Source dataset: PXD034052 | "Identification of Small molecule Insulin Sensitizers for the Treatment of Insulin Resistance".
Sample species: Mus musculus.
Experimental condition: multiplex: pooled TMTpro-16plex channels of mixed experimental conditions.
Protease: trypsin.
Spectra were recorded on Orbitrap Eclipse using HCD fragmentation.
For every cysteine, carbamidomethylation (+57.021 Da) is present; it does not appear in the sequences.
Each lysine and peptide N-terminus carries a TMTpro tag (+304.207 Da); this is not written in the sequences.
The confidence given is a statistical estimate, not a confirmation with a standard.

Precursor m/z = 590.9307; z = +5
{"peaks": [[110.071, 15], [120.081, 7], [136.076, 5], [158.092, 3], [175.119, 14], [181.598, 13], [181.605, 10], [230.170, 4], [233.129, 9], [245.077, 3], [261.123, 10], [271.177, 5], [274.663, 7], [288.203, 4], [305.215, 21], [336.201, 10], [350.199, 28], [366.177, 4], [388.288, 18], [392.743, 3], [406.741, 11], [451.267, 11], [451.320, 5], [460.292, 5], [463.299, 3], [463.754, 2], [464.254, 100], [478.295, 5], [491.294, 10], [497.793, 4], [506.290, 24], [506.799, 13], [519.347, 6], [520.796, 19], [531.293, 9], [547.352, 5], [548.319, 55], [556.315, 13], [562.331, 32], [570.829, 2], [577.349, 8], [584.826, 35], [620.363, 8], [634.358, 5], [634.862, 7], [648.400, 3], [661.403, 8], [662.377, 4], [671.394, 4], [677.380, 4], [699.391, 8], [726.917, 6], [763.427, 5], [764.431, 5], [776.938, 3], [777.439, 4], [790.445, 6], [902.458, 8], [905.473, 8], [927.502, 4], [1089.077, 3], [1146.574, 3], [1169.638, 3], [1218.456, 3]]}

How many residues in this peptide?
The peptide has 20 residues.

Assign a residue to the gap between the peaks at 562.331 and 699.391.
The match is histidine (H): gap 137.060, residue mass 137.059.

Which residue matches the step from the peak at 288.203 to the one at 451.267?
The spacing of 163.064 matches tyrosine (Y), whose residue mass is 163.063.

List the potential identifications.
WAHLDIAGVMTNKDEIPYLR
Match confidence: 99%
Also possible: n/a

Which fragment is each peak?
110.071 [immonium H] | 136.076 [immonium Y] | 158.092 [y1-NH3] | 175.119 [y1] | 233.129 [int. PY-CO] | 245.077 [int. DE] | 261.123 [int. PY] | 271.177 [y2-NH3] | 274.663 [y4^2+] | 288.203 [y2] | 305.215 [tag ion] | 350.199 [b3^2+] | 366.177 [int. HLD] | 406.741 [b4^2+] | 451.267 [y3] | 463.299 [a1] | 464.254 [b5^2+] | 491.294 [b1] | 520.796 [b6^2+] | 531.293 [y4-NH3] | 547.352 [int. NK] | 548.319 [y4] | 556.315 [b7^2+] | 562.331 [b2] | 584.826 [b8^2+] | 634.358 [b9^2+] | 634.862 [b9^2+ iso1] | 648.400 [int. TNK] | 661.403 [y5] | 662.377 [int. NKD] | 671.394 [a3] | 677.380 [int. KDE] | 699.391 [b3] | 763.427 [int. TNKD] | 776.938 [y10^2+] | 777.439 [y10^2+ iso1] | 790.445 [y6] | 905.473 [y7] | 927.502 [b5]